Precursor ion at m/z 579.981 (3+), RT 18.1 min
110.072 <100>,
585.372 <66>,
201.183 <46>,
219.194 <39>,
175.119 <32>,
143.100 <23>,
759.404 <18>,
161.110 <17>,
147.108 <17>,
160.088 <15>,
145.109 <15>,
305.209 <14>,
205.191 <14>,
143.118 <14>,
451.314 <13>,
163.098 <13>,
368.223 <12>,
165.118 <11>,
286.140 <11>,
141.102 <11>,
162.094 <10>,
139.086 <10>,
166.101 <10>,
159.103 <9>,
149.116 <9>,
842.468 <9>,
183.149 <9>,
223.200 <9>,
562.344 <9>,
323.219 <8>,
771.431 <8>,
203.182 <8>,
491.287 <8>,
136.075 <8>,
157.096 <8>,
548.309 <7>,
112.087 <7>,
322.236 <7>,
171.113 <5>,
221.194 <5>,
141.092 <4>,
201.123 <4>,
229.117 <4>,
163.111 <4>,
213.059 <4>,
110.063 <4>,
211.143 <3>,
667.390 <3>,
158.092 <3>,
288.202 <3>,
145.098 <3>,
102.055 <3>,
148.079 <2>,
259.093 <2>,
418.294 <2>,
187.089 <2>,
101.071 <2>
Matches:
- (itraq8)-WGPNHAADPIVTR	almost certain, 99%
Monoisotopic mass: 1736.9265 Da
Cleavages seen: 7 of 12
Precursor neutral mass: 1736.921 Da
Ion assignments:
- 110.072: imm(H)
- 112.087: imm(R-17)
- 158.092: y1-17
- 175.119: y1
- 305.209: whole tag
- 491.287: b1
- 548.309: b2
- 585.372: y5
- 759.404: b4
- 771.431: y7
- 842.468: y8

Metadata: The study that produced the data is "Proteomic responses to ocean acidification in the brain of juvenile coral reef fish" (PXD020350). Material from Acanthochromis polyacanthus was analysed. Sample details: material: whole brain; time: juvenile, 5 weeks old; extract: protein, tryptic peptides, SCX fractionated; mixed channels: control and elevated CO2 (short-term, long-term, inter-generational) for sensitive and tolerant parental phenotypes. The digest was prepared with trypsin. MS used: Q Exactive HF.